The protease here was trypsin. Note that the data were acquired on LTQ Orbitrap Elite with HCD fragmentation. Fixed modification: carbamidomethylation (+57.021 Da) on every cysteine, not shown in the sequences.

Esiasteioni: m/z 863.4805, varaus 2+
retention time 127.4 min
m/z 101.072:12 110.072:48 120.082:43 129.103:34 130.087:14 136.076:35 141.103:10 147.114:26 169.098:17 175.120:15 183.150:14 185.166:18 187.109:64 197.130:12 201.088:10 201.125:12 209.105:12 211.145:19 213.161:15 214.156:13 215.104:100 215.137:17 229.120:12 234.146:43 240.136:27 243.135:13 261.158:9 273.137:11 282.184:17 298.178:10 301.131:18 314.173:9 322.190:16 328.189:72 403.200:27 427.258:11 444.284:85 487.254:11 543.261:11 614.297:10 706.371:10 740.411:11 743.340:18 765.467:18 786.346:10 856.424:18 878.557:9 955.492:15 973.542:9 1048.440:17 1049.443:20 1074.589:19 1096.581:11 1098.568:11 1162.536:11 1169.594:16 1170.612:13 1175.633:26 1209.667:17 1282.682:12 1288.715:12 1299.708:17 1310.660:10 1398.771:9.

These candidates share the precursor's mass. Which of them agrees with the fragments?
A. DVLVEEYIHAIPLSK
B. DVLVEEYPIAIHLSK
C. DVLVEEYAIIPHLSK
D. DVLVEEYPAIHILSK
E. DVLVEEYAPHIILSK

The peptide is DVLVEEYIHAIPLSK (A). b and y ions matched: 12 for A, 8 for B, 8 for C, 8 for D and 8 for E.

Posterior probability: 99%
Annotation: 110.072 imm H; 129.103 y1-H2O; 130.087 y1-NH3; 136.076 imm Y; 147.114 y1; 183.150 IP-CO internal; 185.166 VL-CO internal; 187.109 a2; 201.125 LS internal; 209.105 HA internal; 211.145 IP internal; 213.161 VL internal; 215.104 b2; 229.120 VE internal; 234.146 y2; 282.184 AIP internal; 298.178 PLS internal; 322.190 IHA internal; 328.189 b3; 427.258 b4; 444.284 y4; 543.261 EYIH internal; 765.467 y7; 878.557 y8; 1169.594 b10; 1282.682 b11; 1299.708 y11; 1398.771 y12